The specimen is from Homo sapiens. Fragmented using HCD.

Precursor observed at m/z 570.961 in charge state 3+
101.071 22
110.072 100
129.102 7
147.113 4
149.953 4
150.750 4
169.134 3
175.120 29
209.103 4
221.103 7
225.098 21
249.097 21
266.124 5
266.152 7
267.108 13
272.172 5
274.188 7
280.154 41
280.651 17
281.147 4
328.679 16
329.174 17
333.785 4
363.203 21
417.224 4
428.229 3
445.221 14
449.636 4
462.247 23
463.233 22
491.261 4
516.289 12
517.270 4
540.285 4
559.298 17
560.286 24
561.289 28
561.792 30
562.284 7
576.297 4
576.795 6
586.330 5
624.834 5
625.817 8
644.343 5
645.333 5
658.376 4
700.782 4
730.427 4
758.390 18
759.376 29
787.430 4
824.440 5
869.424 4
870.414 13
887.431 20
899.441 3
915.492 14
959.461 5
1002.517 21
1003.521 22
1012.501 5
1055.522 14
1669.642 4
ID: QHPVPPPAQNQ[Deamidated]NQVR
Match confidence: about even
Alternatives: QHPVPPPAQN[Deamidated]QNQVR (less likely); QHPVPPPAQ[Deamidated]NQNQVR (less likely); QHPVPPPAQNQNQ[Deamidated]VR (less likely)
Same sequence; the site is what is uncertain.
Protein's organism: Homo sapiens
Precursor neutral mass: 1709.861 Da
Ion assignments (top candidate):
101.071 22 a1
110.072 100 imm(H)
129.102 7 ?
147.113 4 ?
149.953 4 ?
150.750 4 ?
169.134 3 ?
175.120 29 y1
209.103 4 ?
221.103 7 ?
225.098 21 ?
249.097 21 b2-NH3
266.124 5 b2
266.152 7 internal PPA
267.108 13 ?
272.172 5 ?
274.188 7 y2
280.154 41 b5^2+
280.651 17 ?
281.147 4 ?
328.679 16 b6^2+
329.174 17 ?
333.785 4 ?
363.203 21 internal PPPA
417.224 4 ?
428.229 3 ?
445.221 14 b4-NH3
449.636 4 ?
462.247 23 b4
463.233 22 ?
491.261 4 internal PPPAQ
516.289 12 y4
517.270 4 ?
540.285 4 ?
559.298 17 b5
560.286 24 ?
561.289 28 ?
561.792 30 ?
562.284 7 ?
576.297 4 ?
576.795 6 y10^2+
586.330 5 ?
624.834 5 ?
625.817 8 ?
644.343 5 ?
645.333 5 y5
658.376 4 ?
700.782 4 ?
730.427 4 ?
758.390 18 ?
759.376 29 y6
787.430 4 ?
824.440 5 b8
869.424 4 ?
870.414 13 y7-NH3
887.431 20 y7
899.441 3 ?
915.492 14 ?
959.461 5 ?
1002.517 21 ?
1003.521 22 ?
1012.501 5 ?
1055.522 14 y9
1669.642 4 ?